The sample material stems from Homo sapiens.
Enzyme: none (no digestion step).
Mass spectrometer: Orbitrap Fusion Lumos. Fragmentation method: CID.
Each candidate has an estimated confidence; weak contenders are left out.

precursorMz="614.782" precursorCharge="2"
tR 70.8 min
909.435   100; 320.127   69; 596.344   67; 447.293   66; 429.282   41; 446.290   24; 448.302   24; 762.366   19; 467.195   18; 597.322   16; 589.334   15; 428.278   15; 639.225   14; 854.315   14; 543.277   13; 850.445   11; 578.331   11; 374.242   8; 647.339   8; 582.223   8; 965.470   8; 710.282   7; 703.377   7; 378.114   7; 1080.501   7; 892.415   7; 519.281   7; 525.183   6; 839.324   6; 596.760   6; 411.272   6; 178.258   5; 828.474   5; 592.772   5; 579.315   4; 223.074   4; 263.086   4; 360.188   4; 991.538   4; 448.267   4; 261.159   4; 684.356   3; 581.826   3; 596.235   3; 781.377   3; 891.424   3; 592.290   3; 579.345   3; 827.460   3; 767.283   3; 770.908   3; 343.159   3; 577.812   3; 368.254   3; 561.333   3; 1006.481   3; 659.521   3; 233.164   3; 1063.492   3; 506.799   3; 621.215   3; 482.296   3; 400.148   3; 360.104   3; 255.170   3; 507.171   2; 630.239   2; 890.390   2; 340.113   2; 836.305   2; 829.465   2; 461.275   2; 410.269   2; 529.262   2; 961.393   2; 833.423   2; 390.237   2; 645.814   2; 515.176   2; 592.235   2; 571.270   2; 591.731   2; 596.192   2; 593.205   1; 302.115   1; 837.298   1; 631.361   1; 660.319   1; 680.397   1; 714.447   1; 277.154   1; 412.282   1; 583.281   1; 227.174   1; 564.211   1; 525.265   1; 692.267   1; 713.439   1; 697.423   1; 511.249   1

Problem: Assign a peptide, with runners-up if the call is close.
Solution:
- YLLEQDFPGM[Oxidation] (confidence 99%)

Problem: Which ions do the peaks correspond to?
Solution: 223.074 = y2 +GM[Oxidation], 320.127 = y3 +P, 467.195 = y4 +F, 582.223 = y5 +D, 710.282 = y6 +Q, 839.324 = y7 +E, 277.154 = b2 +YL, 390.237 = b3 +L, 519.281 = b4 +E, 647.339 = b5 +Q, 762.366 = b6 +D, 909.435 = b7 +F, 1006.481 = b8 +P, 302.115 = y3-H2O, 564.211 = y5-H2O, 692.267 = y6-H2O, 891.424 = b7-H2O, 892.415 = b7-NH3
Likely also present: FLLSQNFDDE, charge 2, m/z 614.28; its peaks: 261.159 = b2, 263.086 = y2, 374.242 = b3, 378.114 = y3, 461.275 = b4, 525.183 = y4, 589.334 = b5, 639.225 = y5, 703.377 = b6, 767.283 = y6, 850.445 = b7, 854.315 = y7, 965.470 = b8, 1080.501 = b9